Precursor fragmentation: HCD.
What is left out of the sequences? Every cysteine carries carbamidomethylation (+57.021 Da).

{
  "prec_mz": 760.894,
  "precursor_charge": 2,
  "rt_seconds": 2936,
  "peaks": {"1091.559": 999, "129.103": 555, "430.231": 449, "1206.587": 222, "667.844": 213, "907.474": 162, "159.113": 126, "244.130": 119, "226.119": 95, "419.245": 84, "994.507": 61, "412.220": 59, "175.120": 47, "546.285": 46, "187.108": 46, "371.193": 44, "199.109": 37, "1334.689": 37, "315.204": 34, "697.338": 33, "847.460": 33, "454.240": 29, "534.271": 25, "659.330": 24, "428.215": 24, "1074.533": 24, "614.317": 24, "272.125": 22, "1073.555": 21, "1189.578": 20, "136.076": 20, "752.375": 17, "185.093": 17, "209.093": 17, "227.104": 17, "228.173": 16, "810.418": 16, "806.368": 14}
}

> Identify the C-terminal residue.
Residue: arginine (R).

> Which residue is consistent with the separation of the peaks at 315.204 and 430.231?
That is a gap of 115.027, so it matches aspartate (D) (residue mass 115.027).

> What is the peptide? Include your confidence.
SVKDPSPLYDMLR
Confidence in the match: very strong
Lower-ranked matches: none

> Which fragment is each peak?
- imm(Y), 136.076
- a2, 159.113
- y1, 175.120
- internal-PS, 185.093
- b2, 187.108
- internal-VK, 228.173
- internal-KD, 244.130
- b3, 315.204
- b4-H2O, 412.220
- y3, 419.245
- internal-KDPS, 428.215
- b4, 430.231
- y7++, 454.240
- y4, 534.271
- y9++, 546.285
- b6, 614.317
- y11-NH3++, 659.330
- y11++, 667.844
- y5, 697.338
- parent-NH3++, 752.375
- y6, 810.418
- y7, 907.474
- y8, 994.507
- y9-H2O, 1073.555
- y9-NH3, 1074.533
- y9, 1091.559
- y10, 1206.587
- y11, 1334.689

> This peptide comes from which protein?
Protein Mdm4 (MDM4, O15151), residues 91 to 103.